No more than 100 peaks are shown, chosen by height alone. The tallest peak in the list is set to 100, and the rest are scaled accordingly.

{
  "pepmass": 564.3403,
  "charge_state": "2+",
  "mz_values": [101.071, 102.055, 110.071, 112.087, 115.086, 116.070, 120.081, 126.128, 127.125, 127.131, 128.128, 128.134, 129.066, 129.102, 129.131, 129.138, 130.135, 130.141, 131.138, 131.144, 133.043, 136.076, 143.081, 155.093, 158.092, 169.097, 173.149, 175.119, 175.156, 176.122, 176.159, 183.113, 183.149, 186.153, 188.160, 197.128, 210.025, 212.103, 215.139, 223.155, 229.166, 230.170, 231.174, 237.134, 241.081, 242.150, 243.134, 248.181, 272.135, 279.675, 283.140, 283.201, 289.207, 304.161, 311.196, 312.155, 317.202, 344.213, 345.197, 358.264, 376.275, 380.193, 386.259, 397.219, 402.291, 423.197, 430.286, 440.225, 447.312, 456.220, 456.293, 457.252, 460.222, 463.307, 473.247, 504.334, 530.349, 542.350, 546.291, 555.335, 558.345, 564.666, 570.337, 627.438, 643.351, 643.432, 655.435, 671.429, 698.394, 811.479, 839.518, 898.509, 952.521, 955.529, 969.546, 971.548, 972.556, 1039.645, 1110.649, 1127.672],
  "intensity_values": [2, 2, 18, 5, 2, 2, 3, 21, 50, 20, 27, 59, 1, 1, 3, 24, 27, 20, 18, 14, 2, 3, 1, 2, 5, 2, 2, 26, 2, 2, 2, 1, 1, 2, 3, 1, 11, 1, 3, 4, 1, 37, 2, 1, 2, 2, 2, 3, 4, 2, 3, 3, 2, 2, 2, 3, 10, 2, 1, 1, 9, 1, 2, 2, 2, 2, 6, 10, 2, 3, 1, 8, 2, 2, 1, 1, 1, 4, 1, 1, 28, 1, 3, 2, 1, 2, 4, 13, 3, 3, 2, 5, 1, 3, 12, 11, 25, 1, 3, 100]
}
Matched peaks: 101.071 -> imm(Q); 112.087 -> imm(R-NH3); 126.128 -> tag reporter; 127.125 -> tag reporter; 127.131 -> tag reporter; 128.128 -> tag reporter; 128.134 -> tag reporter; 129.131 -> tag reporter; 129.138 -> tag reporter; 130.135 -> tag reporter; 130.141 -> tag reporter; 131.138 -> tag reporter; 131.144 -> tag reporter; 158.092 -> y1-NH3; 175.119 -> y1; 176.122 -> y1 isotope; 230.170 -> intact tag; 231.174 -> intact tag isotope; 272.135 -> y2-NH3; 283.140 -> int(PAN); 289.207 -> a1; 317.202 -> b1; 402.291 -> a2; 430.286 -> b2; 440.225 -> y4-NH3; 457.252 -> y4; 530.349 -> a3; 555.335 -> precursor-H2O++; 558.345 -> b3; 570.337 -> y5; 643.432 -> a4; 671.429 -> b4; 698.394 -> y6; 811.479 -> y7; 839.518 -> b6; 1127.672 -> precursor
Hits:
- [TMT6plex]-SIQIPANR (0.98)
Modified residues: a TMT 6/10/11-plex tag on the N-terminus
Precursor mass error: -0.1 ppm
Share of listed intensity explained: 73%
Protein match: C-myc promoter-binding protein (DENND4A, Q7Z401)
Organism: Homo sapiens
Neutral mass: 1126.666 Da
Order not shown by the fragments: P5-A6

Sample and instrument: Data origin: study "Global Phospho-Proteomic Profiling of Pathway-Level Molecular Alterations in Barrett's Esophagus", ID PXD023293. The specimen is from Homo sapiens. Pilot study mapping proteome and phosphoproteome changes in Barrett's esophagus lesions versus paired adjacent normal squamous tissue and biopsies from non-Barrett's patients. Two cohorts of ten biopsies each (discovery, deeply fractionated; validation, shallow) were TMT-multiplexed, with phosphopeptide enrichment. Experimental condition: material: esophageal biopsy; multiplexed: Barrett's esophagus, paired adjacent normal and non-Barrett's control biopsies. Protease used: trypsin. Mass spectrometer used: Q Exactive HF-X. Fragments with a clear isotope pattern were recalculated as singly charged ions.